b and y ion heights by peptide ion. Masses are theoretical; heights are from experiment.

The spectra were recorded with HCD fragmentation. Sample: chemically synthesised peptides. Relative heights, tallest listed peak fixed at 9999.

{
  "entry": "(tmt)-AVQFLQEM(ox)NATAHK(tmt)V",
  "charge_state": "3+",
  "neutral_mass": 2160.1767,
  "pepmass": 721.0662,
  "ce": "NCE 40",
  "mzs": [301.207,306.705,342.224,392.748,400.276,428.266,475.344,528.334,612.403,675.403,683.440,784.488,788.487,855.525,916.545,969.568,1045.588],
  "intensities": [1999,1899,400,400,3200,300,6498,8798,4399,9999,2800,2199,5800,800,2500,700,1200],
  "label": ["b1","y3^2","y4^2","y5^2","b2","y6^2","y2","b3","y3","b4","y4","y5","b5","y6","b6","y7","b7"]
}

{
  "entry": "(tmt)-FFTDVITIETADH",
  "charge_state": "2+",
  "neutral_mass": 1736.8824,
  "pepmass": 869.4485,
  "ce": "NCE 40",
  "mzs": [156.077,271.104,342.141,377.239,443.188,524.307,572.231,625.355,685.315,740.382,839.450,952.534,1053.582],
  "intensities": [8197,3000,1000,2199,800,1200,300,600,100,9999,4499,1600,800],
  "label": ["y1","y2","y3","b1","y4","b2","y5","b3","y6","b4","b5","b6","b7"]
}

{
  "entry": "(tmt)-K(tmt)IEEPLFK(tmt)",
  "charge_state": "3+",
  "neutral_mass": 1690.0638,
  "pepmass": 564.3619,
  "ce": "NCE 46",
  "mzs": [294.218,350.760,376.276,415.281,479.802,523.344,528.329,584.871,587.428,636.428,658.405,700.512,733.481,829.555,862.524,958.597,991.566,1055.650,1104.650,1168.734],
  "intensities": [5698,2500,8100,8598,4499,9999,6401,1100,5097,3401,200,1400,7201,2500,800,1800,600,600,400,200],
  "label": ["b1^2","b2^2","y1","b3^2","b4^2","y2","b5^2","b6^2","b1","y3","b7^2","b2","y4","b3","y5","b4","y6","b5","y7","b6"]
}

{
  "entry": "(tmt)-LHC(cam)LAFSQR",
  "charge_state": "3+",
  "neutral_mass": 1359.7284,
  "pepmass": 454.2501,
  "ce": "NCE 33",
  "mzs": [175.119,240.660,303.178,320.676,343.254,377.218,390.210,412.736,480.313,486.270,509.748,537.278,608.315,640.344,721.399,753.428,824.465,881.430],
  "intensities": [1800,1999,400,8500,3701,1800,2600,1200,7699,500,200,6098,9999,1600,2700,300,200,700],
  "label": ["y1","b2^2","y2","b3^2","b1","b4^2","y3","b5^2","b2","b6^2","y8^2","y4","y5","b3","y6","b4","b5","y7"]
}

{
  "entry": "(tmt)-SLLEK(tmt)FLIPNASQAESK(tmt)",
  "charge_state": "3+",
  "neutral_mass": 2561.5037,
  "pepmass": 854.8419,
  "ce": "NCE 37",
  "mzs": [317.202,376.276,430.286,463.308,515.339,543.370,580.809,588.873,592.350,645.415,663.387,672.413,701.957,791.446,807.505,843.024,878.478,886.540,949.515,1029.671,1063.558,1160.611,1176.739,1273.695,1289.823,1386.779,1402.907,1533.847],
  "intensities": [1400,1899,1700,3601,3899,1300,300,9301,2099,9999,2800,1999,3601,1100,500,200,1899,200,1200,1300,900,6201,1899,600,1899,200,900,100],
  "label": ["b1","y1","b2","y2","b5^2","b3","y9^2","b6^2","y3","b7^2","y4","b4","b8^2","y5","b10^2","b11^2","y6","b12^2","y7","b5","y8","y9","b6","y10","b7","y11","b8","y12"]
}

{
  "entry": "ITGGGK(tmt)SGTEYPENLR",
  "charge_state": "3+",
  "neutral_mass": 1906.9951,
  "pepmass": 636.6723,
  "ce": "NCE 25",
  "mzs": [175.119,215.139,314.674,372.234,396.206,444.261,494.785,559.306,628.341,640.838,790.418,791.405,818.928,847.439,897.963,920.447,1021.495,1078.516,1165.548],
  "intensities": [465,2093,930,465,465,465,465,2325,4882,1163,698,2325,930,9999,3488,1628,930,930,930],
  "label": ["y1","b2","y5^2","b6^2","y6^2","b8^2","b9^2","b10^2","y5","b11^2","y12^2","y6","y13^2","y14^2","y15^2","y7","y8","y9","y10"]
}

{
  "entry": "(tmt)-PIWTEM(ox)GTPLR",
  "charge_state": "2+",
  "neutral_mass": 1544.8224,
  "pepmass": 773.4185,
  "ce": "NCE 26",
  "mzs": [175.119,385.256,440.307,543.325,626.386,690.360,819.403,856.477,920.451,1003.512,1106.530,1161.581,1219.614,1371.718],
  "intensities": [4799,2900,6498,1999,5800,3200,1700,9999,5497,1300,7797,9398,3000,4799],
  "label": ["y1","y3","b2","y5","b3","y6","y7","b5","y8","b6","y9","b8","y10","b10"]
}

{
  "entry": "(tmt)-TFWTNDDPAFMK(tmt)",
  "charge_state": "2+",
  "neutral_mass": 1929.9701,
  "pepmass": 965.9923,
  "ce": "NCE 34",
  "mzs": [331.218,376.276,478.286,507.316,654.385,664.366,725.422,765.413,822.474,879.456,937.501,994.483,1052.528,1109.510,1166.571,1267.619,1277.600,1424.668,1453.698,1600.767],
  "intensities": [2046,2842,2500,1932,1363,1590,341,1023,9999,454,1817,2046,341,4318,454,682,341,227,341,227],
  "label": ["b1","y1","b2","y2","y3","b3","y4","b4","y5","b5","y6","b6","y7","b7","y8","y9","b9","b10","y10","y11"]
}

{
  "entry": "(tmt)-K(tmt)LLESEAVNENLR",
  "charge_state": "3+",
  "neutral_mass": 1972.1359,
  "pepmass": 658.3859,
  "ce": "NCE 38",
  "mzs": [175.119,288.203,294.218,323.169,350.760,402.246,407.302,471.823,515.339,531.289,579.860,587.428,615.379,645.331,664.913,700.512,721.935,744.400,786.456,813.596,815.437,843.477,900.019,942.639,944.480,1031.512,1158.714,1160.554,1229.751,1273.638,1328.819,1386.722],
  "intensities": [5000,1000,3899,100,5000,2800,4699,5497,2400,800,8598,1300,9999,2800,4299,600,2800,1899,1700,400,3200,700,800,300,1000,3200,500,2199,600,1100,200,1100],
  "label": ["y1","y2","b1^2","y5^2","b2^2","y3","b3^2","b4^2","b5^2","y4","b6^2","b1","b7^2","y5","b8^2","b2","b9^2","y6","b10^2","b3","y7","b11^2","b12^2","b4","y8","y9","b6","y10","b7","y11","b8","y12"]
}

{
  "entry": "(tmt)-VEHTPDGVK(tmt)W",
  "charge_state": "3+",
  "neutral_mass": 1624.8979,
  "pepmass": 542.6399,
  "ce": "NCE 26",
  "mzs": [298.174,348.698,454.737,458.281,465.766,483.248,516.290,532.782,562.355,595.340,661.423,696.388,718.445,833.472,930.525],
  "intensities": [1000,2300,1600,600,9999,300,1000,200,900,1500,200,5097,2600,1300,2700],
  "label": ["b3^2","b4^2","b6^2","b2","y6^2","b7^2","y7^2","b8^2","y2","b3","y3","b4","y4","y5","y6"]
}

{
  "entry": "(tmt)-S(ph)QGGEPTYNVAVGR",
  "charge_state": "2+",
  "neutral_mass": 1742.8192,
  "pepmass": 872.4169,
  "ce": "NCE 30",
  "mzs": [175.119,232.140,331.209,397.169,402.246,501.314,525.227,582.249,615.357,639.270,768.313,778.421,879.468,976.521,1105.564,1162.585,1219.607,1243.519,1342.588,1347.665,1413.625,1512.693],
  "intensities": [1899,2400,1400,3999,2500,900,400,900,1500,800,6000,1300,400,9999,1100,1200,2400,600,400,2199,400,300],
  "label": ["y1","y2","y3","b1","y4","y5","b2","b3","y6","b4","b5","y7","y8","y9","y10","y11","y12","b9","b10","y13","b11","b12"]
}

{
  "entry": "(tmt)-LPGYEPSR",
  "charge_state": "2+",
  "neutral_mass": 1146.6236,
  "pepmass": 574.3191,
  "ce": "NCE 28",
  "mzs": [175.119,262.151,343.254,359.204,403.196,440.307,488.246,497.328,651.310,660.392,708.331,789.434,805.384,973.519],
  "intensities": [2300,100,6098,4099,300,100,200,800,200,1300,600,2800,9999,600],
  "label": ["y1","y2","b1","y3","y7^2","b2","y4","b3","y5","b4","y6","b5","y7","b7"]
}

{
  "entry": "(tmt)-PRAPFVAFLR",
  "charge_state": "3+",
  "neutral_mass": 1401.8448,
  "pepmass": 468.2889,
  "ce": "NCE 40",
  "mzs": [175.119,218.139,242.166,277.684,288.203,326.211,399.745,425.253,435.271,449.279,483.324,484.798,506.309,554.361,558.332,605.377,651.414,752.445,798.482,849.498,897.551,920.535,968.588,1115.656],
  "intensities": [9999,300,6298,600,1100,1100,2700,200,4199,4199,400,4199,5898,200,800,3999,100,2400,1500,3601,900,1500,1500,200],
  "label": ["y1","y3^2","b2^2","b3^2","y2","b4^2","b5^2","y7^2","y3","b6^2","b2","b7^2","y4","b3","b8^2","y5","b4","y6","b5","y7","b6","y8","b7","b8"]
}